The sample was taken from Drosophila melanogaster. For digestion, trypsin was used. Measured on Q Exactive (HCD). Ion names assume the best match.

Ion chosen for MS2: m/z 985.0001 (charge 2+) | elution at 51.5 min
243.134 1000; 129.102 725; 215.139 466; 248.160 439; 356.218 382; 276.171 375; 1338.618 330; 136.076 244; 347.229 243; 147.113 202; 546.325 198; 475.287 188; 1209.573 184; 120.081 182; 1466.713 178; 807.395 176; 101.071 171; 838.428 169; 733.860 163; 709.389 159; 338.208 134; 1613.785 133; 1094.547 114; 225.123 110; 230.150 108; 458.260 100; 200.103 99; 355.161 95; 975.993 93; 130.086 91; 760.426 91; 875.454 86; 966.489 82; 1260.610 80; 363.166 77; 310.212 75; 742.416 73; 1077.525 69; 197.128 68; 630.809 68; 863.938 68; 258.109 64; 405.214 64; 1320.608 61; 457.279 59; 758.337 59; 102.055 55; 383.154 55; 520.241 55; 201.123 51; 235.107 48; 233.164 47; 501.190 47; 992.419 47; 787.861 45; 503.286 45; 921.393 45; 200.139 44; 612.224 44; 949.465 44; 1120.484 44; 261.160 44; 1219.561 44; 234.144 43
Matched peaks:
immonium Q 101.071
a1 102.055
immonium F 120.081
y1-H2O 129.102
y1-NH3 130.086
immonium Y 136.076
y1 147.113
int(AQ) 200.103
int(VT) 201.123
a2 215.139
b2-H2O 225.123
y2-H2O 230.150
int(IF-CO) 233.164
int(YA) 235.107
b2 243.134
y2 248.160
int(QE) 258.109
int(IF) 261.160
int(FK) 276.171
b3-H2O 338.208
y3 347.229
b3 356.218
int(YAQ) 363.166
int(FKE) 405.214
y4-H2O 457.279
y4-NH3 458.260
y4 475.287
int(EDQQ) 501.190
b4 503.286
int(FKED) 520.241
y5 546.325
b10++ 630.809
y6 709.389
y12++ 733.860
b6-H2O 742.416
b6 760.426
y13++ 807.395
y7 838.428
y14++ 863.938
b7 875.454
y8-NH3 949.465
y8 966.489
parent-H2O++ 975.993
y9-NH3 1077.525
y9 1094.547
y10 1209.573
b10 1260.610
y11-H2O 1320.608
y11 1338.618
y12 1466.713
y13 1613.785
Assignment: ELIFKEDQQEYAQVTK (secure, 99%)
Modifications: none | Chemical formula: C88H137N21O30 | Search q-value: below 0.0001 | Protein match: Eukaryotic translation initiation factor 4C (eIF1A, Q9NJB4) | Taxon: Drosophila melanogaster | Order not shown by the fragments: E1-L2